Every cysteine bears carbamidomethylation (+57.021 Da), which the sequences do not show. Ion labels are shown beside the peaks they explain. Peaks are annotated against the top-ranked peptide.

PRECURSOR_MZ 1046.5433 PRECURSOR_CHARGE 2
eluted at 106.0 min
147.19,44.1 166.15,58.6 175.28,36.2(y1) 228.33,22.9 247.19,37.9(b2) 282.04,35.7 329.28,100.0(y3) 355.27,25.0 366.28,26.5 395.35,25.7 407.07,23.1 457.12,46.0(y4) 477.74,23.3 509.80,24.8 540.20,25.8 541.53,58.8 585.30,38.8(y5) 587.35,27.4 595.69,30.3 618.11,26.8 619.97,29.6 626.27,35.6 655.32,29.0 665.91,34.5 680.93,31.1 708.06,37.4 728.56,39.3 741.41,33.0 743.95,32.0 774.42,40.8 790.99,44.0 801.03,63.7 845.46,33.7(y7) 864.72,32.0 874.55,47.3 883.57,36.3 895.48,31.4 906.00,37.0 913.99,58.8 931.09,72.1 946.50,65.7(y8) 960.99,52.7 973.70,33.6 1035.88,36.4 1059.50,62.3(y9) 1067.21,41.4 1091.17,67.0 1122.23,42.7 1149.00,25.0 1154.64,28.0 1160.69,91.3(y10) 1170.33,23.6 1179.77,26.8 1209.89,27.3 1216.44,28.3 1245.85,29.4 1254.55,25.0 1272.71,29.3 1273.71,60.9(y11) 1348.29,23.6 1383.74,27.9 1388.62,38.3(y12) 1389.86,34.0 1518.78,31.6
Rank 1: VM(+15.99)VQTEDLTLTFLQQPGR - near certain
Molecular formula: C91H150N24O30S
Precursor mass error: +2.4 ppm
Matched intensity: 25%
Backbone bonds with an ion: 11 of 17
Protein match: ER membrane protein complex subunit 1 (emc1, A0A8M9PDY1)
Taxon: Danio rerio
Neutral mass: 2091.072 Da
Residues the ladder does not order: V1-M2, V3-E6, F12-L13, P16-G17

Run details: The specimen is from Danio rerio. Digestion enzyme: trypsin. Fragmentation by HCD; spectra measured on LTQ Orbitrap. The fragment scans are low resolution (about ±0.5 m/z).